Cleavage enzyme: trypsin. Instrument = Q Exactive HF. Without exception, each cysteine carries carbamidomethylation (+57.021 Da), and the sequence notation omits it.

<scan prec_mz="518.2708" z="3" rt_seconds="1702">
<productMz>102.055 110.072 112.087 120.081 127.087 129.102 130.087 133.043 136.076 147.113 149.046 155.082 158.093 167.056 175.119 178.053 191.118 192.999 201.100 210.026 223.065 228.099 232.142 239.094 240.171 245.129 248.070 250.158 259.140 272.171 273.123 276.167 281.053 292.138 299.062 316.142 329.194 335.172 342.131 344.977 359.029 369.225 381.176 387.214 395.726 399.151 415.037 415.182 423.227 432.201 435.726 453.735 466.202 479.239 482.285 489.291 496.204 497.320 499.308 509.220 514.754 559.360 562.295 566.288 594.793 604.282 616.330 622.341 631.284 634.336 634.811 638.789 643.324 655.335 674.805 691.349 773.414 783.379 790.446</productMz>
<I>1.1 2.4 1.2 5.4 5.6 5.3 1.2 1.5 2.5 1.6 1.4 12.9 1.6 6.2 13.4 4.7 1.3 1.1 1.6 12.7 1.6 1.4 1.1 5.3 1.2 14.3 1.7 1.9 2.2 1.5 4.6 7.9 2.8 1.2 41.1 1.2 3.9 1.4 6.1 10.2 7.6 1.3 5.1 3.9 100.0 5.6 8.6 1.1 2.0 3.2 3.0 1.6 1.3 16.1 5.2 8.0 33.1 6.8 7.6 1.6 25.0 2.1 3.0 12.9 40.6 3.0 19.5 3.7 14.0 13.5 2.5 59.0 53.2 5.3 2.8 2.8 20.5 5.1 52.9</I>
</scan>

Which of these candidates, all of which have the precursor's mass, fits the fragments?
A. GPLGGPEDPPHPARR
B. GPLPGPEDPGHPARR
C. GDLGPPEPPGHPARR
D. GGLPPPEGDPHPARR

GPLPGPEDPGHPARR (B).

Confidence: high
Peak identities: 175.119 y1, 499.308 y4, 250.158 y4++, 790.446 y7, 395.726 y7++, 566.288 y10++, 594.793 y11++, 643.324 y12++, 155.082 b2, 158.093 y1-NH3, 482.285 y4-NH3, 773.414 y7-NH3, 387.214 y7-NH3++, 634.811 y12-NH3++, 691.349 y13-NH3++, 127.087 a2, 240.171 a3, 342.131 int PED, 381.176 int PGPE, 399.151 int GPED, 496.204 int PGPED, 616.330 int PGHPAR, 102.055 immonium E, 110.072 immonium H, 112.087 immonium R-NH3